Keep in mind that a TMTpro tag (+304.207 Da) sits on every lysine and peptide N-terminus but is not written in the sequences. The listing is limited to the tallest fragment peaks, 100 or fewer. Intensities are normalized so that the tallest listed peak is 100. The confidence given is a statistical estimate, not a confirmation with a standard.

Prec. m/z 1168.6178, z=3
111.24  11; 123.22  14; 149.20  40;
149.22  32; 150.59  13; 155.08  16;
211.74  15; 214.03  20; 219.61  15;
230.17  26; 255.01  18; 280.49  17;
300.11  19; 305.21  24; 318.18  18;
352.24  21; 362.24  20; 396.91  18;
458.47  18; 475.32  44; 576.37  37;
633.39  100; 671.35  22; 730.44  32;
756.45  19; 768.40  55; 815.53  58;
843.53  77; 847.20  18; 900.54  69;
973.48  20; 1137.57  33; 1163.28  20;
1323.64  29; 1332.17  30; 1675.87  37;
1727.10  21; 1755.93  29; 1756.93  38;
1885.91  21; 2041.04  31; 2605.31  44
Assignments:
ion	m/z
internal-GP	155.08
cleaved tag	305.21
b1	362.24
b2	475.32
b3	576.37
b4	633.39
y7	671.35
b5	730.44
y8	768.40
a6	815.53
b6	843.53
b7	900.54
y13	1137.57
y15	1323.64
y16	1755.93
y16 isotope	1756.93
y19	2041.04
Leading candidate: GLTGPIGPP[+15.9949]GPAGAP[+15.9949]GDKGEAGPSGPP[+15.9949]GPTGAR (prob. 0.30)

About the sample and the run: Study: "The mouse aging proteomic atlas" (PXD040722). Sample source (organism): Mus musculus. The sample: strain: C57BL/6J; genotype: wild type; mixed in run: ages 6, 15, 24 and 30 months. The protein sample was treated with trypsin for digestion. For these measurements the instrument was Orbitrap Fusion Lumos.